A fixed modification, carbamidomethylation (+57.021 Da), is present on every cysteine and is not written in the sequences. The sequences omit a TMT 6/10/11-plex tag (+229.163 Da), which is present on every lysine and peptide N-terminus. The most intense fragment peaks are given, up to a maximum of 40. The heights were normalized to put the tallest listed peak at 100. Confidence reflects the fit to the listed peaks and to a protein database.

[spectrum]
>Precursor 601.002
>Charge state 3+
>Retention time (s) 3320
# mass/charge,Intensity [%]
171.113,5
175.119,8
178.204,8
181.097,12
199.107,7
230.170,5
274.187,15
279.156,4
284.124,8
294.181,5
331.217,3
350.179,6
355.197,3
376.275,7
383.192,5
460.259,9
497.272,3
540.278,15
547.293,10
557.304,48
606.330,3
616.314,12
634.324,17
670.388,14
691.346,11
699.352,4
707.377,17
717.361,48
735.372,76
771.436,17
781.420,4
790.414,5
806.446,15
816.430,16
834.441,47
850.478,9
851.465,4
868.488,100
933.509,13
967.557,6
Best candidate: TESSTVVPTLPGEVR
Confidence in the match: confident, 99%
Mods: only the fixed ones
Formula: C75[13C]4H134N19[15N]O27
Theoretical neutral mass: 1799.9832 Da
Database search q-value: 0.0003
Taxon: Mus musculus
Precursor neutral mass: 1799.984 Da
Annotated peaks:
868.488	y8
735.372	b5
557.304	y5
717.361	b5-H2O
834.441	b6
771.436	y7
707.377	a5
634.324	b4
816.430	b6-H2O
806.446	a6
540.278	y5-NH3
274.187	y2
670.388	y6
933.509	b7
181.097	internal PT-H2O
616.314	b4-H2O
547.293	b3
850.478	y8-H2O
460.259	b2
175.119	y1
284.124	internal PGE
199.107	internal PT
967.557	y9
171.113	internal PT-CO
230.170	whole tag
383.192	internal PGEV
279.156	y5++
851.465	y8-NH3
331.217	b1
606.330	a4

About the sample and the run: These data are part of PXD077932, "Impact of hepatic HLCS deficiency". This one is from Mus musculus. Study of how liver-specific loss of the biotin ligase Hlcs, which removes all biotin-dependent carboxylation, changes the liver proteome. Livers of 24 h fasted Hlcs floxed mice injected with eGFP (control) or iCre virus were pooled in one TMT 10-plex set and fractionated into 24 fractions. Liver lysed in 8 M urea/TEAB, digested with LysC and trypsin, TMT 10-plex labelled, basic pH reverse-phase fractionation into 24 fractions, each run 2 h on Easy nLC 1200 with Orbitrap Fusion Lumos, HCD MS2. Recorded for this sample: run type: fraction series; material: liver; genotype: Hlcs floxed; time: 24 h fasted; tmt mix: eGFP-injected control and iCre-injected Hlcs liver knockout; fraction: 17. Proteins were proteolysed with trypsin. The fragmentation method was HCD, and the measurements were made on Orbitrap Fusion Lumos.